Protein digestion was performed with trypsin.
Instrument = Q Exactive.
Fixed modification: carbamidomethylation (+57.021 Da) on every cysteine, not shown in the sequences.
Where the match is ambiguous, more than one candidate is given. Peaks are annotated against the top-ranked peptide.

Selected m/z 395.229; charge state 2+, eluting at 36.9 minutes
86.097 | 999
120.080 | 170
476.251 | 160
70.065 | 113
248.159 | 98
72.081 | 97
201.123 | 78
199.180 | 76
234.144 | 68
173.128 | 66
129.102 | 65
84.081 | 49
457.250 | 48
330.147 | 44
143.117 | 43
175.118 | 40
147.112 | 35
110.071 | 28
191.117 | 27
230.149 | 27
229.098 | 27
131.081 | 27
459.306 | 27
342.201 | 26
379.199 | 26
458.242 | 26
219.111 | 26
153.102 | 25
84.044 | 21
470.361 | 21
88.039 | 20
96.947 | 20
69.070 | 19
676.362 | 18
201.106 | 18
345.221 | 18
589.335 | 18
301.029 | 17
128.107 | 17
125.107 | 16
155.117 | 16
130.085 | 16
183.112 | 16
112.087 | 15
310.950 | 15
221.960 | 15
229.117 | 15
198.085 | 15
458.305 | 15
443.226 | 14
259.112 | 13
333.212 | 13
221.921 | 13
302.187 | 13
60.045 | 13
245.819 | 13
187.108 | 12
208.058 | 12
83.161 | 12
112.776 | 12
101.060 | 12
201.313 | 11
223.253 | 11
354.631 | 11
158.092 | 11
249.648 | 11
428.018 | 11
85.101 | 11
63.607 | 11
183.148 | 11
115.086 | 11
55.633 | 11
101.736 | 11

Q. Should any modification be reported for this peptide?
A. No, none.

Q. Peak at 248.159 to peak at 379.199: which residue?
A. For a gap of 131.040, the match is methionine (M), with residue mass 131.040.

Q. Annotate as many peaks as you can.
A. S immonium 60.05, P immonium 70.07, K-NH3 immonium 84.08, L/I immonium 86.10, y(1)-H2O 129.10, y(1)-NH3 130.09, y(1) 147.11, a(2) 173.13, b(2)-H2O 183.11, internal PM-CO 201.11, b(2) 201.12, internal PM 229.10, y(2)-H2O 230.15, y(2) 248.16, internal PMT 330.15, y(3) 379.20, y(4)-H2O 458.24, y(4) 476.25, y(5) 589.34, y(6) 676.36

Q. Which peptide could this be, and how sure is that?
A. LSIPMTK (almost certain)

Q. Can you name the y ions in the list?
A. y1, y2, y3, y4, y5 and y6.